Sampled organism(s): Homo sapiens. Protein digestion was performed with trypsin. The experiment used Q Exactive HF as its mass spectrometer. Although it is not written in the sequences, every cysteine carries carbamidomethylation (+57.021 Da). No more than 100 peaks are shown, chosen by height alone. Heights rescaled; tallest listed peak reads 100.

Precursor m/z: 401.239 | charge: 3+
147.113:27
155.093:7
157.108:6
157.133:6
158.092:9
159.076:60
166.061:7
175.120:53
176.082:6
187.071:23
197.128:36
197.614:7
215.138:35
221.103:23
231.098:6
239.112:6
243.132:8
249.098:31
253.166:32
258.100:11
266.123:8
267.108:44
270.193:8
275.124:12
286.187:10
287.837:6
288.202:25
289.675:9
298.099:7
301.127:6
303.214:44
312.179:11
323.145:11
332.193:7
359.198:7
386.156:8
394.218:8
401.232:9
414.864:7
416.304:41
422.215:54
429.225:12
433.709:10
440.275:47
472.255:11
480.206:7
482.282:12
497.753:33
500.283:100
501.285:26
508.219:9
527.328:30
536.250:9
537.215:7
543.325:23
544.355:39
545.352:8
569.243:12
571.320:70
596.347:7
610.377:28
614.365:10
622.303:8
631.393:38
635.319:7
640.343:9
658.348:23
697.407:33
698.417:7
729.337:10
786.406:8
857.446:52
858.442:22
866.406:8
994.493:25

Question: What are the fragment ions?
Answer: 147.11 is y_1 +K, 303.21 is y_2 +R, 416.30 is y_3 +I, 544.36 is y_4 +Q, 631.39 is y_5 +S, 270.19 is b_2 +IR, 500.28 is b_4 +TE, 571.32 is b_5 +A, 658.35 is b_6 +S, 786.41 is b_7 +Q, 286.19 is y_2-NH3, 527.33 is y_4-NH3, 614.37 is y_5-NH3, 253.17 is b_2-NH3, 640.34 is b_6-H2O, 543.33 is a_5, 501.29 is b_4 M+1

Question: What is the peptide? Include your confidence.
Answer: IRTEASQIRK
Match confidence: confident

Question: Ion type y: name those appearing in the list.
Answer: y1, y2, y3, y4 and y5.

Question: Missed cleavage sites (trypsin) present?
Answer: 2 skipped, after R2 and R9.

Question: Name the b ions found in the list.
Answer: b2, b4, b5, b6 and b7.

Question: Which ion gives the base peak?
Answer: It is b_4 at m/z 500.283: the first 4 residues (IRTE), charge 1+.